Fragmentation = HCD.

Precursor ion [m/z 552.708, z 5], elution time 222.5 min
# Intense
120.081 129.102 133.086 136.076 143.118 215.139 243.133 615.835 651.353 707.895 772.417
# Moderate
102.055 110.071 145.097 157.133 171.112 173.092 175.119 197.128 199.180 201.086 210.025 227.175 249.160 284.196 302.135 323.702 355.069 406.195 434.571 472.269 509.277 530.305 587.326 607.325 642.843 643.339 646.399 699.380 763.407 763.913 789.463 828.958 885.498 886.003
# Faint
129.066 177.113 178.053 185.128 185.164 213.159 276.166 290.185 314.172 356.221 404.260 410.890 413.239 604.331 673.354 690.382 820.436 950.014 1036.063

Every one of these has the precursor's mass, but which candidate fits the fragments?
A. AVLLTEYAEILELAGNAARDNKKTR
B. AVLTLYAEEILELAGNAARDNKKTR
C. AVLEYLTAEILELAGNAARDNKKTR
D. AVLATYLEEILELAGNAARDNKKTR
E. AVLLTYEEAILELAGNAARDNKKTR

Choose C, AVLEYLTAEILELAGNAARDNKKTR.

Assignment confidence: 99%
Ions assigned: 102.055 immonium E; 129.066 int. AG; 136.076 immonium Y; 143.118 a2; 145.097 int. TA-CO; 157.133 int. LA-CO; 171.112 b2; 173.092 int. TA; 175.119 y1; 185.128 int. LA; 185.164 int. VL-CO; 197.128 int. LT-H2O; 199.180 int. IL-CO; 201.086 int. AE; 213.159 int. VL; 215.139 int. LT; 227.175 int. IL; 243.133 int. LE; 276.166 y2; 284.196 b3; 302.135 int. TAE; 314.172 int. AEI; 323.702 y5++; 404.260 y3; 406.195 int. LEY; 410.890 y11+++; 413.239 b4; 434.571 y12+++; 472.269 y13+++; 530.305 y9++; 587.326 y10++; 607.325 y11-NH3++; 615.835 y11++; 642.843 y12-NH3++; 643.339 y12-NH3++ iso1; 646.399 y5; 651.353 y12++; 699.380 y13-NH3++; 707.895 y13++; 763.407 y14-H2O++; 763.913 y14-H2O++ iso1; 772.417 y14++; 828.958 y15++; 885.498 y16++; 886.003 y16++ iso1; 950.014 y17++; 1036.063 y19++